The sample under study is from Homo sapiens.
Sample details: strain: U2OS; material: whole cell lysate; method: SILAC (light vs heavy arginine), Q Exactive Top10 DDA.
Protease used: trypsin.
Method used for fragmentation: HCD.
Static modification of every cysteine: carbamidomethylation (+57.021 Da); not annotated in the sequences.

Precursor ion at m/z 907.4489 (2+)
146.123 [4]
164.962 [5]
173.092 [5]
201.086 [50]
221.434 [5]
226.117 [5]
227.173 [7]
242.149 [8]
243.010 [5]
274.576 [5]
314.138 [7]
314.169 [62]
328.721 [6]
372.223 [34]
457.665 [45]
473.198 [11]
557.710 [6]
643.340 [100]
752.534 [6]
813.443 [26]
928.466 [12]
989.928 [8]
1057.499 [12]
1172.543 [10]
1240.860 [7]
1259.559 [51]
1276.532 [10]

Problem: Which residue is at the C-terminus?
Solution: Lysine (K).

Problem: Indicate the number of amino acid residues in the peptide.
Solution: 17 residues.

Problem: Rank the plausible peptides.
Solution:
* AELLQSDEN(deam)GIPSSPQK, probability 99%

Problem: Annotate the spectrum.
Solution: 173.092: a_2, 201.086: b_2, 226.117: internal PQ, 227.173: internal LL, 242.149: internal LQ, 314.169: b_3, 372.223: y_3, 643.340: y_6, 813.443: y_8, 928.466: y_9, 1057.499: y_10, 1172.543: y_11, 1259.559: y_12

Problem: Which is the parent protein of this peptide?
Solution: Equilibrative nucleoside transporter 2 (SLC29A2, Q14542), residues 239 to 255.

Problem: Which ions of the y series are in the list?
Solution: y3, y6, y8, y9, y10, y11 and y12.

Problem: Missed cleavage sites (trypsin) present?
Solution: No missed sites.

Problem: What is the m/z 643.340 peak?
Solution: m/z 643.340 is y_6: the last 6 residues (PSSPQK), charge 1+.